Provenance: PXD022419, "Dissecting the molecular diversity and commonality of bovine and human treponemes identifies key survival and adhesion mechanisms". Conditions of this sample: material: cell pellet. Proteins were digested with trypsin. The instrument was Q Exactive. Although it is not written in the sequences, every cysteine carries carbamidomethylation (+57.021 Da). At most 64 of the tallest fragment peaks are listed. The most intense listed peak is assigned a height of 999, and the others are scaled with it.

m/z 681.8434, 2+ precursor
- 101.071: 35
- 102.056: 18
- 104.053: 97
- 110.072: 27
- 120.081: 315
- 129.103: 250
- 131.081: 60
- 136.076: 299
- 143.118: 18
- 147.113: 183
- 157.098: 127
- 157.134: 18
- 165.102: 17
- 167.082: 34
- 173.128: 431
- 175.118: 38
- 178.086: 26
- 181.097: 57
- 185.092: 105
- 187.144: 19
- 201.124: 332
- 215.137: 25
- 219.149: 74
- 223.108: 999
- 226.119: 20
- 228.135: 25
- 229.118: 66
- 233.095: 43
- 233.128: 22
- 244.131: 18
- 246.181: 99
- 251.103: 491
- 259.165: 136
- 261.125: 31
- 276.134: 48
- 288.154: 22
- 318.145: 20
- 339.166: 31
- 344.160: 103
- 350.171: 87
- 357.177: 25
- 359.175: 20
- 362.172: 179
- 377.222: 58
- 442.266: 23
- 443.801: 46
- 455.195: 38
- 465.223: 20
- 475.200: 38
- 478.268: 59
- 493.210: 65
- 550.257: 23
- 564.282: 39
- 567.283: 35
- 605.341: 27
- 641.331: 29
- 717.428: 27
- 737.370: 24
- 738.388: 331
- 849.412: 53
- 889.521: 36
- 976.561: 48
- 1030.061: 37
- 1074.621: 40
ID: SYVFQPYTMVK
Probability correct: 99%
Mods: none
Formula: C65H95N13O17S
Peak labels: 101.07 is imm. Q | 104.05 is imm. M | 120.08 is imm. F | 129.10 is y1-H2O | 136.08 is imm. Y | 147.11 is y1 | 223.11 is a2 | 226.12 is internal-QP | 233.10 is b2-H2O | 233.13 is internal-PY-CO | 246.18 is y2 | 251.10 is b2 | 261.13 is internal-PY | 276.13 is internal-FQ | 344.16 is internal-PYT-H2O | 350.17 is b3 | 362.17 is internal-PYT | 377.22 is y3 | 478.27 is y4 | 493.21 is internal-PYTM | 641.33 is y5 | 738.39 is y6 | 849.41 is y7-NH3